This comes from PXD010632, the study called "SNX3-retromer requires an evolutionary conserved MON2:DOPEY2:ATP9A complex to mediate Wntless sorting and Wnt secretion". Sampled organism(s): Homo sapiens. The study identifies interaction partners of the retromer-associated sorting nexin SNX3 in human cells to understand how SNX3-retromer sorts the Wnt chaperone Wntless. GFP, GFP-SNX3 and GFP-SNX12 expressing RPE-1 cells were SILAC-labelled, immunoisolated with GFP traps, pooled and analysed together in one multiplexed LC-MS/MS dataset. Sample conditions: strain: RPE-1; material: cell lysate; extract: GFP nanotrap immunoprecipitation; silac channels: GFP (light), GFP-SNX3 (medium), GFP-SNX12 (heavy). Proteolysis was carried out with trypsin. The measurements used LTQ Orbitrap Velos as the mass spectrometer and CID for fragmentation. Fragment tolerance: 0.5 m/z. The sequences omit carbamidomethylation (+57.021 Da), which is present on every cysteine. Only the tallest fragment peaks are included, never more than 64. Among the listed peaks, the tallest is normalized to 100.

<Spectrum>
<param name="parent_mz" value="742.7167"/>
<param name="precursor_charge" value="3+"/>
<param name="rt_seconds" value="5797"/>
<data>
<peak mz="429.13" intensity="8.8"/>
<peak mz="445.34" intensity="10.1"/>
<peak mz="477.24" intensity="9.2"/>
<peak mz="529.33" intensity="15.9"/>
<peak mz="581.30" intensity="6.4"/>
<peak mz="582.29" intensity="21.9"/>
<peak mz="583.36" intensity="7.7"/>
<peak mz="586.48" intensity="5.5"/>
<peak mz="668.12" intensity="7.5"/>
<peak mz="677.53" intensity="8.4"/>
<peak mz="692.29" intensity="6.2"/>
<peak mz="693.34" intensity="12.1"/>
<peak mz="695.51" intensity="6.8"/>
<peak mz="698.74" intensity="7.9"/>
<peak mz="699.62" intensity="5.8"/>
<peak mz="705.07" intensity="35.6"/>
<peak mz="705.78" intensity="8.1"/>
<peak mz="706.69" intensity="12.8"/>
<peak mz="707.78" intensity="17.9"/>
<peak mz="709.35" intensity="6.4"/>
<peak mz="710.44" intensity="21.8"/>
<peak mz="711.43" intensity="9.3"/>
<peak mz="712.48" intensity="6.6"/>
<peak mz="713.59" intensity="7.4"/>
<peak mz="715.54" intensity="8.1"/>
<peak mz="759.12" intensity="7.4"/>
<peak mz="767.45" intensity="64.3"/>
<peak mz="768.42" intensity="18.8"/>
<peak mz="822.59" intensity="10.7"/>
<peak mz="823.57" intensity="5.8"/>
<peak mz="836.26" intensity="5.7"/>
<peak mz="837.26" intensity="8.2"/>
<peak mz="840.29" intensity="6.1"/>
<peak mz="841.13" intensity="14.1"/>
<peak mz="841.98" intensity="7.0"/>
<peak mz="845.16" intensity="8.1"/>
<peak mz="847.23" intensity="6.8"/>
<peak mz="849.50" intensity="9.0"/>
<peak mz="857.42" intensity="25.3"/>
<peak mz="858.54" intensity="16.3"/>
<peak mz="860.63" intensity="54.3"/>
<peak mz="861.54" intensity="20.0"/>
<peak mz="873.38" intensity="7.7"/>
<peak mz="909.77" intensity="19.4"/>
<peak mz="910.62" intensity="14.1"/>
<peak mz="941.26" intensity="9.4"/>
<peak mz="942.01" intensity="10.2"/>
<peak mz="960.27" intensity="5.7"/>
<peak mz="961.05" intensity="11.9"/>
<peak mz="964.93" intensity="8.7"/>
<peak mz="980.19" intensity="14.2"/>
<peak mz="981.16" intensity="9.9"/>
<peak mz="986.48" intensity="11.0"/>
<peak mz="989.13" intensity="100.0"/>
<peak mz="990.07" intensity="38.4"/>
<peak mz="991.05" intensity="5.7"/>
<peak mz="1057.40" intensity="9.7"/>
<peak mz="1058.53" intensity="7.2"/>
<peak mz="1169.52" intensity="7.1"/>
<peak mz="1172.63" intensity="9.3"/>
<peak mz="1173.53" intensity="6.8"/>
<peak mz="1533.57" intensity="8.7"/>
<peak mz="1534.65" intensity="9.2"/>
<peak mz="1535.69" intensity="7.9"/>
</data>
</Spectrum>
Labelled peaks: {"445.34": "y3 +FLR(+10.01)", "582.29": "y4 +H", "710.44": "y5 +Q", "857.42": "y6 +F", "429.13": "y6++", "986.48": "y7 +E", "529.33": "y8++ +A", "1172.63": "y9 +D", "1533.57": "y12 +PTY", "767.45": "y12++", "860.63": "y14++ +GE", "909.77": "y15++ +V", "989.13": "y17++ +GT", "705.07": "y18+++ +K(+8.01)", "693.34": "b7", "1169.52": "b11", "964.93": "b17++", "692.29": "y5-H2O", "873.38": "b9-H2O", "1057.40": "y8 or y18++", "583.36": "y4 isotope", "711.43": "y5 isotope", "858.54": "y6 isotope", "1173.53": "y9 isotope", "1534.65": "y12 isotope"}
ID: LK(+8.01)GTVGEPTYDAEFQHFLR(+10.01)
Assignment confidence: 99%
Theoretical neutral mass: 2225.1236 Da
Protein: Cytoplasmic dynein 1 heavy chain 1 (DYNC1H1, Q14204)
Location: 3892-3910
Taxon: Homo sapiens
Neutral mass: 2225.128 Da